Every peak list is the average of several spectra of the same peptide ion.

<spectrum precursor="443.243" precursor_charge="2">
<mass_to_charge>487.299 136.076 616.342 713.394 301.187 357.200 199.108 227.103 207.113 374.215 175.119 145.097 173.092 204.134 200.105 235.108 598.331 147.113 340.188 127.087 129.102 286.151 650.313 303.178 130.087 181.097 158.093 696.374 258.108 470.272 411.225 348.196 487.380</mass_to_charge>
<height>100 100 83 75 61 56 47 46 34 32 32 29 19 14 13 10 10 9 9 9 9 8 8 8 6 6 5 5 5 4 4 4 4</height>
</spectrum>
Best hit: ATPELAQR
Match confidence: 99%
Elemental formula: C37H64N12O13; Order not shown by the fragments: A1-T2
Peak identities: 145.10 a2, 158.09 y1-NH3, 173.09 b2, 175.12 y1, 181.10 int TP-H2O, 199.11 int TP, 200.11 int AQ, 227.10 int PE, 286.15 y2-NH3, 303.18 y2, 340.19 int PEL, 348.20 y6-H2O 2+, 357.20 y6 2+, 374.22 y3, 411.23 int PELA, 470.27 y4-NH3, 487.30 y4, 598.33 y5-H2O, 616.34 y5, 696.37 y6-NH3, 713.39 y6

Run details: Sample species: Escherichia coli. For these spectra the fragmentation method was HCD.